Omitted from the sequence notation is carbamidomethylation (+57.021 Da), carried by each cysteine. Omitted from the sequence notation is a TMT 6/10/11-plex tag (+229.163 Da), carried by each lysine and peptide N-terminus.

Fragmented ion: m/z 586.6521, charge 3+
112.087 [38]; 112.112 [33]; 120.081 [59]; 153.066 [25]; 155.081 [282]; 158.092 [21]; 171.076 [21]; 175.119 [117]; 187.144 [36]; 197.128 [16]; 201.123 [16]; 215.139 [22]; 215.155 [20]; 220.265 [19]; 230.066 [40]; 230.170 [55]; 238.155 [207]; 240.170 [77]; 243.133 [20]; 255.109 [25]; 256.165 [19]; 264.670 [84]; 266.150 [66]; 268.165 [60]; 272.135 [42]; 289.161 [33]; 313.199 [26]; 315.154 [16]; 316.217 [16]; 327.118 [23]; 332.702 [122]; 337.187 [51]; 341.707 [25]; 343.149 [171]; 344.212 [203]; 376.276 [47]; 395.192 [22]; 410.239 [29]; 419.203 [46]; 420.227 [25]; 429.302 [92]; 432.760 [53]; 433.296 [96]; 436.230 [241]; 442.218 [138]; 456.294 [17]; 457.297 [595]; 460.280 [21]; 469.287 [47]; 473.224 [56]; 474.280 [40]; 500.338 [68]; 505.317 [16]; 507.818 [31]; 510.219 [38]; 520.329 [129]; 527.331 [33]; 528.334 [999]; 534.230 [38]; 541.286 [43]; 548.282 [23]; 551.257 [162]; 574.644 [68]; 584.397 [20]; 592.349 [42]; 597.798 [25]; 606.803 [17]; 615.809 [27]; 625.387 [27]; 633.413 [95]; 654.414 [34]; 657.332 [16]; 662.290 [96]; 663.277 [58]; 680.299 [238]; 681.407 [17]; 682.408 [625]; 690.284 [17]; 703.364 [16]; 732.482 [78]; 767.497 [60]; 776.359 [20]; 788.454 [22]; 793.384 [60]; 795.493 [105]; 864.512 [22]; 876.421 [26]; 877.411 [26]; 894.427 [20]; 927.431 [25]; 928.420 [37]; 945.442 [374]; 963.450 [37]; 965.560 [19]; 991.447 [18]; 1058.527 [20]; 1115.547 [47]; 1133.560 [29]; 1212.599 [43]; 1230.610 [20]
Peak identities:
b3+	528.334
b5+	682.408
b2+	457.297
y8-H2O+	945.442
int(PG)	155.081
y3+	436.230
y5+	680.299
b1+	344.212
y4+	551.257
y1+	175.119
b6+	795.493
y5-H2O+	662.290
a2+	429.302
a3+	500.338
int(PGL)	268.165
a6+	767.497
y6+	793.384
imm. F	120.081
y5-NH3+	663.277
y8-H2O++	473.224
tag ion	230.170
int(PGLS[Dehydrated])	337.187
y10-H2O+	1115.547
y3-NH3+	419.203
y11-H2O+	1212.599
y2-NH3+	272.135
y4-NH3+	534.230
imm. R-NH3	112.087
y8+	963.450
int(TL-CO)	187.144
a5+	654.414
y2+	289.161
y10+	1133.560
b4+	625.387
y11++	615.809
y7-H2O+	876.421
y7-NH3+	877.411
int(S[Dehydrated]T-H2O)	153.066
b7+	864.512
int(TL)	215.139
y1-NH3+	158.092
int(S[Dehydrated]T)	171.076
y7+	894.427
y9-H2O+	1058.527
int(LE)	243.133
y11+	1230.610
y6-NH3+	776.359
b8+	965.560
y11-H2O++	606.803
a1+	316.217
int(TL-H2O)	197.128
Top hit: NLAPGLS[Dehydrated]TLEDFNR
Conf.: fairly confident
Also possible: n/a
Share of listed intensity explained: 70%; Bond coverage: 13 of 13; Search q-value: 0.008; Protein: Amino acid ABC transporter substrate-binding protein (DQK91_17565, A0A6P1ZCS0); Species: Oceanidesulfovibrio marinus; Measured neutral mass: 1756.934 Da; Order not fixed by the main ion series: none

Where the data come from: This sample is of Oceanidesulfovibrio marinus origin. Sample conditions: run type: fraction series; strain: CS1; material: cells. Digested with trypsin. The instrument was Q Exactive Plus, and the fragmentation method was HCD.